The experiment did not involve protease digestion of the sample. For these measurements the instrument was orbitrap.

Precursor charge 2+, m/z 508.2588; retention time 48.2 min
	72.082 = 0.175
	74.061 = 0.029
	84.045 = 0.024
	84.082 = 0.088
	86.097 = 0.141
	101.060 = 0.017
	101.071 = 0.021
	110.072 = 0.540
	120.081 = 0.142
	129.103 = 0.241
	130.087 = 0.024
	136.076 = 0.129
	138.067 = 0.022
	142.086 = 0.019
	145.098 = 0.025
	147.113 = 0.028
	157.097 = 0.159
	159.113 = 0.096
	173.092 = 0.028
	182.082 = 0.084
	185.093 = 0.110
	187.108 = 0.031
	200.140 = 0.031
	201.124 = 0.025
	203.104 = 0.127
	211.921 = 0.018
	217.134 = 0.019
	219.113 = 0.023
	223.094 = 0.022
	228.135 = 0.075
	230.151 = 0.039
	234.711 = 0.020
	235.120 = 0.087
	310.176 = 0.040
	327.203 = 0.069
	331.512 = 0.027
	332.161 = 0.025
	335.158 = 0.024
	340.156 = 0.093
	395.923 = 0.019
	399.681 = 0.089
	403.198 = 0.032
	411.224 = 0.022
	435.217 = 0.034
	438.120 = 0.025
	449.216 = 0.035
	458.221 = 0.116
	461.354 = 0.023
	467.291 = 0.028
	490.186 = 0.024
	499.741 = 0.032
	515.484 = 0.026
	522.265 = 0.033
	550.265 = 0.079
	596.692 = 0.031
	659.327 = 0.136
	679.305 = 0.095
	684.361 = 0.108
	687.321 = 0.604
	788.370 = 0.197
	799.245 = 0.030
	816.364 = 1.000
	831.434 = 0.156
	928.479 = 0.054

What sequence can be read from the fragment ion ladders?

Taking the precursor at m/z 508.2588 with its charge of 2+, we get a neutral mass of 1014.503 Da.

From a start of water plus a proton (19.018), the y ions read from the C-terminal end:
y1 182.082: +163.064 = Y
y2 310.176: +128.094 = K
y3 411.224: +101.048 = T
y(n) 684.361: +273.137 = residues left unassigned
y(n) 831.434: +147.073 = F
y(n) 928.479: +97.045 = P
Last y ion to whole peptide (MH+): 87.03 = S

b-ion ladder, read starting at the N-terminus, from a single proton (1.007):
b2 185.093: +184.086 = tentatively P + S, order unknown
b3 332.161: +147.068 = F
b4 403.198: +71.037 = A

Between the cleavages of b 403.198 and y 411.224, by the precursor mass: 202.10 = tentatively A + M, or C + V, or T + T, order unknown

Together the steps give SPFA[202.10 Da]TKY, with each open stretch written as its mass.

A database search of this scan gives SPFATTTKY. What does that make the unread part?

Gap 202.10 -> TT (202.095)
The peptide's calculated mass is 1014.502 Da.

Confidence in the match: 0.99
What each peak is:
imm T: 74.061
imm K-NH3: 84.082
imm F: 120.081
imm Y: 136.076
a2: 157.097
y1: 182.082
b2: 185.093
y2: 310.176
b3: 332.161
b4: 403.198
y3: 411.224
parent-NH3++: 499.741
y6: 684.361
y7: 831.434
y8: 928.479